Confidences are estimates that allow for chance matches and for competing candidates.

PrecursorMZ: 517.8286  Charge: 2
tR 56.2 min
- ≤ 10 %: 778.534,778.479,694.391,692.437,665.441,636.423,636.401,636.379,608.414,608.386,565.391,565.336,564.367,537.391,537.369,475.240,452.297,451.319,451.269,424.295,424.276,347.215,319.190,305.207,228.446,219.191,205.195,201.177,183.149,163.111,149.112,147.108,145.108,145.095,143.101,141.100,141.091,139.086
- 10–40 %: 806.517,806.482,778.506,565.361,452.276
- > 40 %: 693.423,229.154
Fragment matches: 229.154 (y(2)), 452.276 (b(1)), 537.369 (a(2)), 565.361 (b(2)), 608.414 (a(3)), 636.401 (b(3)), 693.423 (b(4)), 778.506 (a(5)), 806.517 (b(5))
Putative peptide: [iTRAQ8plex]-FLAGLPI 0.95
Formula: C44[13C]7H83N10[15N]O11; Theoretical neutral mass: 1033.6479 Da; Error: -5.0 ppm; Bonds covered: 5 of 6; Protein: Carboxypeptidase (Ahy_A09g045940, A0A445BNG1); Organism: Arachis hypogaea; Order not fixed by the main ion series: P6-I7

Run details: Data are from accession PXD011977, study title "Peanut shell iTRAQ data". Species sampled: Arachis hypogaea. Experimental condition: run type: fraction series; material: shell; extract: high-pH reversed-phase peptide fraction; itraq channels: mixed treatment conditions. Proteins were subjected to digestion with trypsin. Mass spectrometer used: TripleTOF 5600.